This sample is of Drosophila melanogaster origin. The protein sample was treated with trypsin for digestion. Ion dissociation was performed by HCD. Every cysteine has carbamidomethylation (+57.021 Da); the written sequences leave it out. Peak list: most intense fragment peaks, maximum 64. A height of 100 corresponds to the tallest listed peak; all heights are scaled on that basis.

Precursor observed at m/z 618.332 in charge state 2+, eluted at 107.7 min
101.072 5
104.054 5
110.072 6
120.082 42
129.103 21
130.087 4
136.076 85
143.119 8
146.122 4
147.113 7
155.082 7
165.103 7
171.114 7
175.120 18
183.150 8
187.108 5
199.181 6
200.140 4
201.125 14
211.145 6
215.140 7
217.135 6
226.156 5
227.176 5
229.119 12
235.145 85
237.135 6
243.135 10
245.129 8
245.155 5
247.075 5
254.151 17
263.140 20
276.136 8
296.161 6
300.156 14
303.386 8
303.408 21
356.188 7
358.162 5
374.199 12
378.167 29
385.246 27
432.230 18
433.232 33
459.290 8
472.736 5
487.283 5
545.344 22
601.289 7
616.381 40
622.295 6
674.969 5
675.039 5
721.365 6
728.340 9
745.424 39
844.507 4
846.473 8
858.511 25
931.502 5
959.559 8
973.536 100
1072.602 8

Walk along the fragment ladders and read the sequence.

The precursor is at m/z 618.332, its charge is 2+, and its neutral mass is 1234.649 Da.

The y ladder begins at 19.018 (water plus a proton) and is read from the C-terminus:
y1 175.120: +156.102 = R
y 545.344: +370.224 = a stretch of undetermined residues
y 616.381: +71.037 = A
y 745.424: +129.043 = E
y 858.511: +113.087 = L/I
y 973.536: +115.025 = D
y 1072.602: +99.066 = V
MH+ minus the last y ion: 163.05 = Y

b series read N-terminus first; origin at a proton (1.007):
b2 263.140: +262.133 = a gap (could be V + Y, in either order)
b3 378.167: +115.027 = D

Result: YVDLEA{370.224}R, incomplete where a mass is shown. L stands for leucine or isoleucine, which have the same mass.

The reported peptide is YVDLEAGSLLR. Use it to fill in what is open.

The gap of 370.224 is GSLL, calculated 370.222.
Its calculated mass is 1234.656 Da, and the precursor gives 1234.649.

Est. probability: 90%
Labelled peaks:
| m/z | ion |
|---|---|
| 175.12 | y1 +R |
| 545.34 | y5 |
| 616.38 | y6 +A |
| 745.42 | y7 +E |
| 858.51 | y8 +L |
| 973.54 | y9 +D |
| 1072.60 | y10 +V |
| 263.14 | b2 +YV |
| 378.17 | b3 +D |
| 245.13 | b2-H2O |
| 235.15 | a2 |
| 199.18 | int LL-CO |
| 201.13 | int SL |
| 215.14 | int LE-CO |
| 227.18 | int LL |
| 229.12 | int DL |
| 243.14 | int LE |
| 358.16 | int DLE |
| 136.08 | immonium Y |